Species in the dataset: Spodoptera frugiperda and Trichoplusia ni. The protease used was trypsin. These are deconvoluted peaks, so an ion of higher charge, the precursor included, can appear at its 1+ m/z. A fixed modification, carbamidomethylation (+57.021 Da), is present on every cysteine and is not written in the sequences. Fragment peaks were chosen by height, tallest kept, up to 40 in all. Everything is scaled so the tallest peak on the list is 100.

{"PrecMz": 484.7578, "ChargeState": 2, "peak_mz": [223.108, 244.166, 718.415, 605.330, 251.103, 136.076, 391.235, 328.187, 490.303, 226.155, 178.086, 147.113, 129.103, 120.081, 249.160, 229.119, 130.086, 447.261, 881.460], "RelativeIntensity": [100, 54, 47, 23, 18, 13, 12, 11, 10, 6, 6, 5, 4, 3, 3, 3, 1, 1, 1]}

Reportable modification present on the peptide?
None.

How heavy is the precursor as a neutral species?
Mass (neutral) 967.501 Da, computed as (m/z − 1.00728) × 2.

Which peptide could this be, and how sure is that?
SYLDVFPK
Reliability: 0.99

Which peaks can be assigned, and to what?
y1 147.113, y2 244.166, y3 391.235, y4 490.303, y5 605.330, y6 718.415, b2 251.103, y1-H2O 129.103, y1-NH3 130.086, y2-H2O 226.155, a2 223.108, internal-LD 229.119, internal-LDV 328.187, Imm-F 120.081, Imm-Y 136.076